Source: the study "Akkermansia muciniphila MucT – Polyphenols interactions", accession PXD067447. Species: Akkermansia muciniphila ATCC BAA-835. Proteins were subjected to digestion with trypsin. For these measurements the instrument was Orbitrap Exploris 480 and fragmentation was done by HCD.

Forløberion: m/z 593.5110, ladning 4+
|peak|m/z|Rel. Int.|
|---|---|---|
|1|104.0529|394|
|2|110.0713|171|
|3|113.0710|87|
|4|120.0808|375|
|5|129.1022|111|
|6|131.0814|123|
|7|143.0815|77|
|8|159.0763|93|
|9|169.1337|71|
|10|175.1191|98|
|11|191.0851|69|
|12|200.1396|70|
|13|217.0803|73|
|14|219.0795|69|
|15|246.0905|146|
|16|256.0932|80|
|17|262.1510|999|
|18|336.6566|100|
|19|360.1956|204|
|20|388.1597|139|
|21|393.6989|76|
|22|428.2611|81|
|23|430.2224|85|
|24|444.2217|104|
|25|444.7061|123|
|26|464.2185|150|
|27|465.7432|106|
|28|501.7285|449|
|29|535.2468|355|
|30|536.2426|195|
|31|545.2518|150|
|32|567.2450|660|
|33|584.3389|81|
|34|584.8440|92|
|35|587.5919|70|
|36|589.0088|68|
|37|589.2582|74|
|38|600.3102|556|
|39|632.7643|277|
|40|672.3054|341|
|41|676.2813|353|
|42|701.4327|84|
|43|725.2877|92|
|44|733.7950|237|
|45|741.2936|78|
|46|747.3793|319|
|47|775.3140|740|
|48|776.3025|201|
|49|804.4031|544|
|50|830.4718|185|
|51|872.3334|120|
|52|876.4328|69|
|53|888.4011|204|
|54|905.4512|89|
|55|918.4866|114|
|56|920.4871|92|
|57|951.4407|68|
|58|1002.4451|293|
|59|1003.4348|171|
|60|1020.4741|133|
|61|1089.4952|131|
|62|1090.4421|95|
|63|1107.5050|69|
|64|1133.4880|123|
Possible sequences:
* GTIRGDFGTDSMMNICHASDSR - secure, 99%
Modified residues: none
Elemental formula: C94H151N31O35S3
Cleavages seen: 16 of 21
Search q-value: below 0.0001
Source protein: nucleoside-diphosphate kinase (Amuc_1580, B2ULL3)
Location: 109-130
Taxon: Akkermansia muciniphila
Observed mass: 2370.015 Da
Marked peaks: {"y1": 175.1191, "y2": 262.1510, "y5": 535.2468, "y6": 672.3054, "y6++": 336.6566, "y7": 775.3140, "y7++": 388.1597, "y8": 888.4011, "y8++": 444.7061, "y9": 1002.4451, "y9++": 501.7285, "y10": 1133.4880, "y10++": 567.2450, "y11++": 632.7643, "y12++": 676.2813, "y13++": 733.7950, "b2": 159.0763, "b4": 428.2611, "b6": 600.3102, "b7": 747.3793, "b8": 804.4031, "b9": 905.4512, "b10": 1020.4741, "b11": 1107.5050, "y13-NH3++": 725.2877, "b8-H2O++": 393.6989, "b9-H2O++": 444.2217, "b11-H2O": 1089.4952, "b11-H2O++": 545.2518, "b21-NH3++": 1090.4421, "a2": 131.0814, "p-H2O++++": 589.0088, "p-NH3++++": 589.2582, "internal SM-CO": 191.0851, "internal TD": 217.0803, "internal SM": 219.0795, "internal MN": 246.0905, "immonium M": 104.0529, "immonium H": 110.0713, "immonium F": 120.0808}